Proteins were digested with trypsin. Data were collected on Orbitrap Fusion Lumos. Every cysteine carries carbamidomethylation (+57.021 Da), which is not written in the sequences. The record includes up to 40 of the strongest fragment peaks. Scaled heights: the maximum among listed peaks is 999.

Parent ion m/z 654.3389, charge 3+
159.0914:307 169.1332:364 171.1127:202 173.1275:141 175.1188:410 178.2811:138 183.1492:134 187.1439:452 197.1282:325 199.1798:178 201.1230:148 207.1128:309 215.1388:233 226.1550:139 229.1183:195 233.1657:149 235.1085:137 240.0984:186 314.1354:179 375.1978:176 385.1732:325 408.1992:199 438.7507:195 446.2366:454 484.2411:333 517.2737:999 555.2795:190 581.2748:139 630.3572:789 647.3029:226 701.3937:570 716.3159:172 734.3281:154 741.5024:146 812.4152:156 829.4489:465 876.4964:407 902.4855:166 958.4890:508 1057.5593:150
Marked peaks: {"171.1127": "b_2", "175.1188": "y_1", "201.1230": "int(VE-CO)", "229.1183": "int(VE)", "314.1354": "int(PSE)", "375.1978": "y_3", "385.1732": "int(APSE)", "446.2366": "y_4", "484.2411": "b_5", "517.2737": "y_5", "555.2795": "b_6", "630.3572": "y_6", "647.3029": "int(PSEAVY)", "701.3937": "y_7", "812.4152": "y_8-NH3", "829.4489": "y_8", "958.4890": "y_9", "1057.5593": "y_10"}
Proposed peptides:
* VAPSEAVYSVEQAIAAAER	99%
Share of listed intensity explained: 58%
Cleavages seen: 12 of 18
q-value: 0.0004
Residues whose order the peaks leave open: V1-A2, P3-E5, V7-S9, A17-E18